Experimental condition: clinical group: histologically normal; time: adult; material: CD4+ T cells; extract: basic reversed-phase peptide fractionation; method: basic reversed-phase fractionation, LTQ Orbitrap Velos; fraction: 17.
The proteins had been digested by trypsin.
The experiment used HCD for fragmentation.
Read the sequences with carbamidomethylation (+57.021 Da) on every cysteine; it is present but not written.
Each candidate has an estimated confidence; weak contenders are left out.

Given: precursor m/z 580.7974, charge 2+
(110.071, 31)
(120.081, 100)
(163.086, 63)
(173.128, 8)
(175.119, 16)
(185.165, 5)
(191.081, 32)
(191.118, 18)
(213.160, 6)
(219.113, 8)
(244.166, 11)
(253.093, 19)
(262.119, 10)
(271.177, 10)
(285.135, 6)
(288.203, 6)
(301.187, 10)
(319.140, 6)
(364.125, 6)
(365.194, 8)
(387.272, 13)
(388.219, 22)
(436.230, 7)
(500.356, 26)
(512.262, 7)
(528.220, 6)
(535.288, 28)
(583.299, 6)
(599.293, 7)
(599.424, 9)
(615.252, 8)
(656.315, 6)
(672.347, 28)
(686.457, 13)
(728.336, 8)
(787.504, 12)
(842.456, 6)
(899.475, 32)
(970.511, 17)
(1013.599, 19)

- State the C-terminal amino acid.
  The residue is lysine (K).

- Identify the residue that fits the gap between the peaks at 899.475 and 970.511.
  The match is alanine (A): gap 71.036, residue mass 71.037.

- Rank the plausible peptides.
  1. (+43.01)-FAGGLHFSGPK | 99%

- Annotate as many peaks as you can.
  110.071 is Imm-H; 120.081 is Imm-F; 163.086 is a1; 191.081 is b1; 244.166 is y2; 262.119 is b2; 285.135 is internal-HF; 301.187 is y3; 319.140 is b3; 365.194 is internal-GGLH; 388.219 is y4; 535.288 is y5; 672.347 is y6; 842.456 is y8; 899.475 is y9; 970.511 is y10

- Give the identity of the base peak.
  Peak at m/z 120.081, assigned Imm-F: the immonium ion of phenylalanine.

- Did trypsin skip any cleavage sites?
  Missed sites: 0.

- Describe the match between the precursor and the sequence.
  Compared with the calculated m/z (580.7960), the error amounts to +2.4 ppm.

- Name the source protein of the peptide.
  Neuroblast differentiation-associated protein AHNAK (AHNAK, Q09666), residues 5613 to 5623.